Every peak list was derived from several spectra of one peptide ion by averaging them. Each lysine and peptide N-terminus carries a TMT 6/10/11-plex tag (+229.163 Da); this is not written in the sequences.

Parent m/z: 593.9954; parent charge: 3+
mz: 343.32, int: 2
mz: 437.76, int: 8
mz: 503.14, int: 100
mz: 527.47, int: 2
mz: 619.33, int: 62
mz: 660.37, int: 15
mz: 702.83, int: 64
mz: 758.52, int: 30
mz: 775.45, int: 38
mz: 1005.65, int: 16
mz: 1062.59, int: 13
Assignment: DAPM[Oxidation]FVVGVNEK
Conf.: 0.90
Elemental formula: C74[13C]8H132N16[15N]2O23S; Backbone bonds with an ion: 6 of 11; From protein: Glyceraldehyde-3-phosphate dehydrogenase 3, cytosolic (GAPC3, Q43247); Protein positions: 129-140; Organism: Zea mays; Residues the ladder does not order: D1-M4, F5-V6, N10-E11
Fragment assignments: y3 619.33 | y5 775.45 | y6++ 437.76 | b4 660.37 | b7 1005.65 | b7++ 503.14 | b8 1062.59 | b11++ 702.83

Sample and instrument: The sample was taken from Zea mays. Fragmentation type: CID. Fragments were measured at unit resolution, so match them within 0.5 m/z.